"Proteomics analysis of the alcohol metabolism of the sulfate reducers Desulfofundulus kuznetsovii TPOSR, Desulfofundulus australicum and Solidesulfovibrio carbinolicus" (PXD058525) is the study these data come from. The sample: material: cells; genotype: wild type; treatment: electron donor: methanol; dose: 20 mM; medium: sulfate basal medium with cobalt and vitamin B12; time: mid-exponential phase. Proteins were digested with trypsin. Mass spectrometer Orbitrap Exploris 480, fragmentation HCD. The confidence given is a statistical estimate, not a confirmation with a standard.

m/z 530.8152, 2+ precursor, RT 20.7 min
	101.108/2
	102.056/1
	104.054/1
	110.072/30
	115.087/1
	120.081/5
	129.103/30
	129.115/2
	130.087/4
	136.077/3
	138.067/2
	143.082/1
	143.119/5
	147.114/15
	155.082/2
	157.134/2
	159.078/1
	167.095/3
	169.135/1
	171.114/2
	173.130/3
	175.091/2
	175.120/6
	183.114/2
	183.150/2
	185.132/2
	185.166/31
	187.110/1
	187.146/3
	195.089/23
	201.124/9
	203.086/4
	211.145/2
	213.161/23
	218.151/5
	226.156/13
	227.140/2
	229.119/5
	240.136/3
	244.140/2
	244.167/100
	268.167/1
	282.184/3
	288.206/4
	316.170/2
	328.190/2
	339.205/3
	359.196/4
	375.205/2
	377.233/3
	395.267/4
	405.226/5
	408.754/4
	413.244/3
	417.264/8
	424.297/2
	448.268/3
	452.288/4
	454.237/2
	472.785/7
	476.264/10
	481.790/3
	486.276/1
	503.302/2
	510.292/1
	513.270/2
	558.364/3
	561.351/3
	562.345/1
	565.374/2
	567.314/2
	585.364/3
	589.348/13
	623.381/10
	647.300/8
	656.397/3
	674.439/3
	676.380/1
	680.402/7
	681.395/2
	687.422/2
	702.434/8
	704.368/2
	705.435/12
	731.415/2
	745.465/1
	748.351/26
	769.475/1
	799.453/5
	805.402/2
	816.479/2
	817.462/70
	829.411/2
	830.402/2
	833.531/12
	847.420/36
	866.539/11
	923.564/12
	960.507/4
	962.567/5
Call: HGPIALIDPK
Confidence: very strong
Alternative assignments: none
Elemental formula: C49H81N13O13
Calculated mass: 1059.6077 Da
Matched intensity: 59%
Cleavages seen: 8 of 9
Order not fixed by the main ion series: P3-I4
Fragment assignments:
147.114	y1
244.167	y2
359.196	y3
585.364	y5
656.397	y6
866.539	y8
923.564	y9
195.089	b2
405.226	b4
476.264	b5
589.348	b6
702.434	b7
817.462	b8
129.103	y1-H2O
130.087	y1-NH3
226.156	y2-H2O
227.140	y2-NH3
799.453	b8-H2O
167.095	a2
377.233	a4
448.268	a5
561.351	a6
674.439	a7
155.082	internal-GP
183.150	internal-PI-CO
201.124	internal-ID-CO
211.145	internal-PI
229.119	internal-ID
268.167	internal-GPI
282.184	internal-PIA
339.205	internal-GPIA
395.267	internal-PIAL
413.244	internal-ALID
623.381	internal-PIALID
101.108	immonium K
110.072	immonium H